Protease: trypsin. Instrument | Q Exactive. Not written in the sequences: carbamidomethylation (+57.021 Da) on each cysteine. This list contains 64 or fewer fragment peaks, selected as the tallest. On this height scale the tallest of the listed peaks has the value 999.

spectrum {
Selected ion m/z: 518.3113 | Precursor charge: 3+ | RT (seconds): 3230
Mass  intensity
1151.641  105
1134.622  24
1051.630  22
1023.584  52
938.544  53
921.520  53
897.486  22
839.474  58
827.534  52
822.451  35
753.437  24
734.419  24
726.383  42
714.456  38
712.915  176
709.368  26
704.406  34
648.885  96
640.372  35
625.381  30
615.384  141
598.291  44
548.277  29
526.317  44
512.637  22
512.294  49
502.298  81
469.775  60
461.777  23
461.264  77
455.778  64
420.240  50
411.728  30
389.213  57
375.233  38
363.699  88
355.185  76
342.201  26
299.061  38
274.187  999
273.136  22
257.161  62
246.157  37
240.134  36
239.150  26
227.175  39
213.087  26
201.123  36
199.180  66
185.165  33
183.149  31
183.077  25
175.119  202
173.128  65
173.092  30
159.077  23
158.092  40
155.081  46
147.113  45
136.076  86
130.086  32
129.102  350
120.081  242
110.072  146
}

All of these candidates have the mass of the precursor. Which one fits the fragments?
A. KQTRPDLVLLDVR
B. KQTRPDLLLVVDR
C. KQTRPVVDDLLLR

Best fit: A

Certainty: very strong
Peak assignments:
  120.081 b2-H2O^2
  158.092 y1-NH3
  175.119 y1
  199.180 int LL-CO
  213.087 int PD
  227.175 int LL
  239.150 b2-H2O
  240.134 b2-NH3
  257.161 b2
  274.187 y2
  342.201 int LLD
  355.185 b6-NH3^2
  363.699 b6^2
  389.213 y3
  411.728 b7-NH3^2
  420.240 b7^2
  461.264 b8-NH3^2
  469.775 b8^2
  502.298 y4
  512.637 p-NH3^3
  526.317 b9^2
  615.384 y5
  640.372 b11^2
  648.885 y11^2
  704.406 y12-NH3^2
  709.368 b6-NH3
  712.915 y12^2
  714.456 y6
  726.383 b6
  822.451 b7-NH3
  827.534 y7
  839.474 b7
  921.520 b8-NH3
  938.544 b8
  1051.630 b9